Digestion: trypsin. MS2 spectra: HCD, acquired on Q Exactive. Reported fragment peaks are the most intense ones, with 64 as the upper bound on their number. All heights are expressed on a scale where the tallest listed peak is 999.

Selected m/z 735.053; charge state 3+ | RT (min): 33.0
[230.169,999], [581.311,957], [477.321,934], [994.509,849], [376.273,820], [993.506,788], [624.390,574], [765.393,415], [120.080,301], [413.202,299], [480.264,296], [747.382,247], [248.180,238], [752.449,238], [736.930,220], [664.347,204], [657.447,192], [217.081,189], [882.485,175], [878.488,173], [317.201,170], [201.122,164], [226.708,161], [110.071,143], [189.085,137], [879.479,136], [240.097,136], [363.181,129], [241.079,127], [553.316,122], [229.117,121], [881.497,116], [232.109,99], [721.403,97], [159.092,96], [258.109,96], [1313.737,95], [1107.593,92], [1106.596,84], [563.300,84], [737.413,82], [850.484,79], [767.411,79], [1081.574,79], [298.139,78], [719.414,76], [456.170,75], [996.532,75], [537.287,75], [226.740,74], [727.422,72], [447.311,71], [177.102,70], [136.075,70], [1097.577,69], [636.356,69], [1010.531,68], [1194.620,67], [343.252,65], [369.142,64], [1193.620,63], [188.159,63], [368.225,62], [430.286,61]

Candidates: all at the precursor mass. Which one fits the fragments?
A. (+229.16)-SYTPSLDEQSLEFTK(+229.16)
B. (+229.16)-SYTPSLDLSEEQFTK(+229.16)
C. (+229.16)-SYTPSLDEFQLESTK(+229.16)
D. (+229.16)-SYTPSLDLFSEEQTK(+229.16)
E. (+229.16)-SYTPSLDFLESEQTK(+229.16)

Answer: B
Matched b and y ions by option: 10 for A, 13 for B, 9 for C, 10 for D and 8 for E.

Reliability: almost certain, 99%
Interpreted peaks: [(376.273, "y1"), (477.321, "y2"), (624.390, "y3"), (752.449, "y4"), (881.497, "y5"), (1010.531, "y6"), (317.201, "b1"), (480.264, "b2"), (581.311, "b3"), (765.393, "b5"), (993.506, "b7"), (1106.596, "b8"), (1193.620, "b9"), (563.300, "b3-H2O"), (747.382, "b5-H2O"), (553.316, "a3"), (189.085, "int. SE-CO"), (201.122, "int. SL"), (217.081, "int. SE"), (229.117, "int. LD"), (240.097, "int. EQ-H2O"), (258.109, "int. EQ"), (413.202, "int. PSLD"), (120.080, "imm(F)"), (136.075, "imm(Y)"), (230.169, "cleaved tag"), (994.509, "b7 isotope"), (1107.593, "b8 isotope"), (1194.620, "b9 isotope")]